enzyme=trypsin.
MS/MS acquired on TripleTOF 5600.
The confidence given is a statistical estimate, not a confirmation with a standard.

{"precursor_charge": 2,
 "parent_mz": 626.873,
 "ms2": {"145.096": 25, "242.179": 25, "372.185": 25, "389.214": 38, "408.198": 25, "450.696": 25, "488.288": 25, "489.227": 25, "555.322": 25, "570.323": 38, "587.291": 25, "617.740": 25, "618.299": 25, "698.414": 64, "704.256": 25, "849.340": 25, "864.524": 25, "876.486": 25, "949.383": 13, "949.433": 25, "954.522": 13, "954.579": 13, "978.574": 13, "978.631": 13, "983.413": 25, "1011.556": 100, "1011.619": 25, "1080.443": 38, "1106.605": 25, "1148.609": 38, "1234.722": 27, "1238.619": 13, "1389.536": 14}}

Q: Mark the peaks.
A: y_3 = 389.214 | y_4 = 488.288 | y_6 = 698.414 | y_9 = 954.522 | y_10 = 1011.556 | y_11++ = 570.323 | b_6 = 555.322 | b_9 = 864.524 | b_10 = 978.574 | b_11 = 1106.605 | y_3-NH3 = 372.185

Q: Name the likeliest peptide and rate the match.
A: IKGANAPLVNQK
Assignment confidence: confident

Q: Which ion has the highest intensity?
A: That's y_10 at m/z 1011.556, in other words the last 10 residues (GANAPLVNQK), charge 1+.

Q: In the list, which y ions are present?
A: y3, y4, y6, y9, y10 and y11.

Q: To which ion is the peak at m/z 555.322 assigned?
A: m/z: 555.322 | Ion: b_6 | Description: the first 6 residues (IKGANA), charge 1+

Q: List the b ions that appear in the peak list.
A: b6, b9, b10 and b11.